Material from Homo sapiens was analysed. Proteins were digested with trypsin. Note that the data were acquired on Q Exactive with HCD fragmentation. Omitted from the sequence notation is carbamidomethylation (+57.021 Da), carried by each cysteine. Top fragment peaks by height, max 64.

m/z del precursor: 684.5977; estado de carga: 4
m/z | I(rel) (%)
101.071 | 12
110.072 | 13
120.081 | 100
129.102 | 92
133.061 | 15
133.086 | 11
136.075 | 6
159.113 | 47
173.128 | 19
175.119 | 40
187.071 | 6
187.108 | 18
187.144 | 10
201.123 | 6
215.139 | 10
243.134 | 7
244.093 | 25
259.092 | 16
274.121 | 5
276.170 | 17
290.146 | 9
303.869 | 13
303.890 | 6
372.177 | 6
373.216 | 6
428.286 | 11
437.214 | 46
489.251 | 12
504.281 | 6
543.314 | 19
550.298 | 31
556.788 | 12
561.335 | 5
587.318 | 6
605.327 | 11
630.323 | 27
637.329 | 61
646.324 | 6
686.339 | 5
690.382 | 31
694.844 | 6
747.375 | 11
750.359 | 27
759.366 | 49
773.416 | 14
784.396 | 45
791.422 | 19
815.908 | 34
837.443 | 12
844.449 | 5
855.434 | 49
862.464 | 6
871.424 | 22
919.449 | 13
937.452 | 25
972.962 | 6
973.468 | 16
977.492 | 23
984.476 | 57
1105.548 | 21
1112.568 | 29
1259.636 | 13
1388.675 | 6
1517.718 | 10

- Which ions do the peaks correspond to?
  175.119 -> y1 | 290.146 -> y2 | 437.214 -> y3 | 550.298 -> y4 | 637.329 -> y5 | 784.396 -> y6 | 855.434 -> y7 | 984.476 -> y8 | 1112.568 -> y9 | 556.788 -> y9^2 | 1259.636 -> y10 | 630.323 -> y10^2 | 1388.675 -> y11 | 694.844 -> y11^2 | 1517.718 -> y12 | 759.366 -> y12^2 | 815.908 -> y13^2 | 937.452 -> y15^2 | 972.962 -> y16^2 | 187.108 -> b2 | 428.286 -> b4 | 543.314 -> b5 | 690.382 -> b6 | 791.422 -> b7 | 862.464 -> b8 | 977.492 -> b9 | 489.251 -> b9^2 | 1105.548 -> b10 | 686.339 -> y11-17^2 | 750.359 -> y12-18^2 | 871.424 -> y14-17^2 | 773.416 -> b7-18 | 844.449 -> b8-18 | 159.113 -> a2 | 173.128 -> int SL-28 | 187.071 -> int AD | 201.123 -> int SL | 215.139 -> int IE-28 | 243.134 -> int IE | 244.093 -> int DQ | 259.092 -> int EE | 276.170 -> int FK | 372.177 -> int IEE | 504.281 -> int KIDF | 101.071 -> immonium Q | 120.081 -> immonium F

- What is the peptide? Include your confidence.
  SVKIDFTADQIEEFKEAFSLFDR (firm)

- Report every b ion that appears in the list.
  b2, b4, b5, b6, b7, b8, b9 and b10.

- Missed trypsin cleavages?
  Number missed: 2, directly after K3 and K15.